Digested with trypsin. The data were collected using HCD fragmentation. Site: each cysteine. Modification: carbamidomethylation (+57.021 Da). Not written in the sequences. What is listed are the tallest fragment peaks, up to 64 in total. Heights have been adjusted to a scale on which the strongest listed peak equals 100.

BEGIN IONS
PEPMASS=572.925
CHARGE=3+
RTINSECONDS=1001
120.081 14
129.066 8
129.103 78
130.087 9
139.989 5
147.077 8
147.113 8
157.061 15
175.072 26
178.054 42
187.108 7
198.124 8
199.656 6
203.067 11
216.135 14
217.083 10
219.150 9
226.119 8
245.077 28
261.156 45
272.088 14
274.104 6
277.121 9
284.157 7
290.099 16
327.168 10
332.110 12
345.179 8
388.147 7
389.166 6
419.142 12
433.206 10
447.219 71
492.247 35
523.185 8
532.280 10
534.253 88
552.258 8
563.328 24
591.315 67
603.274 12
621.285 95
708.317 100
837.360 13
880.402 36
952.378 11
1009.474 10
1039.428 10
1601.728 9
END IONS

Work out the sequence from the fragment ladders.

For precursor m/z 572.925 and charge 3+: neutral mass 1715.753 Da.

y series, C-terminal end first, starting from the mass of water plus a proton (19.018):
y1 147.113: +128.095 = K
y2 261.156: +114.043 = N
y? 447.219: +186.063 = a mass that would fit W, or A + D, or E + G
y? 534.253: +87.034 = S
y? 621.285: +87.032 = S
y? 708.317: +87.032 = S
y? 837.360: +129.043 = E
y? 952.378: +115.018 = D
y? 1039.428: +87.050 = S
Delta (MH+ - last y): 677.33 = an open gap

b series | from N-terminus | start H+ (1.007):
b2 216.135: +215.128 = a mass that would fit K + S
b3 345.179: +129.044 = E
b4 492.247: +147.068 = F
b5 591.315: +99.068 = V
b? 880.402: +289.087 = a mass that would fit C(+57.02) + E

From b 591.315, y 1039.428 and the neutral mass: 87.02 = S

Together the steps give [215.128]EFVSSDESSS[186.063]NK, with each open stretch written as its mass.

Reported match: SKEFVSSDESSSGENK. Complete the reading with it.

Gap 215.128 -> SK (215.127)
Gap 186.063 -> GE (186.064)
Calculated mass 1715.749 Da; observed 1715.753 Da.

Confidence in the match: 99%
Ion assignments:
y(1) 147.113
y(2) 261.156
y(4) 447.219
y(5) 534.253
y(6) 621.285
y(7) 708.317
y(8) 837.360
y(9) 952.378
y(10) 1039.428
b(2) 216.135
b(3) 345.179
b(4) 492.247
b(5) 591.315
b(8) 880.402
y(1)-18 129.103
y(1)-17 130.087
y(6)-18 603.274
b(2)-18 198.124
b(3)-18 327.168
SS-28 internal 147.077
SS-18 internal 157.061
SS internal 175.072
VS internal 187.108
SD internal 203.067
ES internal 217.083
DE internal 245.077
SSD-18 internal 272.088
SGE internal 274.104
EF internal 277.121
SSD internal 290.099
SDE internal 332.110
SGEN internal 388.147
VSSD internal 389.166
SSDE internal 419.142
imm F 120.081